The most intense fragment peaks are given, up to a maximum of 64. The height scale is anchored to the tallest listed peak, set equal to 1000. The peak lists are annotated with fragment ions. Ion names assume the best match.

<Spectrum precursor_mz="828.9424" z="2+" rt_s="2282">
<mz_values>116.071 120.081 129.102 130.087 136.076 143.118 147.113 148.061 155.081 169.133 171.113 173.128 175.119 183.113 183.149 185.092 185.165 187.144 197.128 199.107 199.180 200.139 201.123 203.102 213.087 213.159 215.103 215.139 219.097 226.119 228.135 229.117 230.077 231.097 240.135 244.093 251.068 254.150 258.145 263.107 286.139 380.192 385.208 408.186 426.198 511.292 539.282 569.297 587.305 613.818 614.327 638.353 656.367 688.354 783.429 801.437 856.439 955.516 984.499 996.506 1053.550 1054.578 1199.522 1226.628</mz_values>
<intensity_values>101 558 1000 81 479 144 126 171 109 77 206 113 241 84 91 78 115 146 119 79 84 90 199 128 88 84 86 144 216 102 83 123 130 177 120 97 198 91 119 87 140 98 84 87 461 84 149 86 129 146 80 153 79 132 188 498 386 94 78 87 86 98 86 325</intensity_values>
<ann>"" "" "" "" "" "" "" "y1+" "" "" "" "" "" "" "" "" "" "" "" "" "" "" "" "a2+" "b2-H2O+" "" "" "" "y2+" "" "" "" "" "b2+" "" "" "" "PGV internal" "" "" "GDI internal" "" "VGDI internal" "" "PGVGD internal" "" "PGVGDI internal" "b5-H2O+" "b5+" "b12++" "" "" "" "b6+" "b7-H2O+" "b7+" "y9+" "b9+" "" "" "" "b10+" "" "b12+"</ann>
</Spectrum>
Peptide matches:
  TEEKVTLPGVGDIVAE 0.99
Molecular formula: C72H121N17O27 | Theoretical neutral mass: 1655.8618 Da | Mass error: +5.1 ppm | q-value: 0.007 | Neutral mass: 1655.870 Da | Termini: one end was not made by the enzyme

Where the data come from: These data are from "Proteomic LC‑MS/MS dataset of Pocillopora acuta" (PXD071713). The sample analysed here came from Pocillopora acuta. Sample details: material: whole larvae (pool of 10); time: planula larva. enzyme=trypsin. For these measurements the instrument was Q Exactive HF and fragmentation was done by HCD.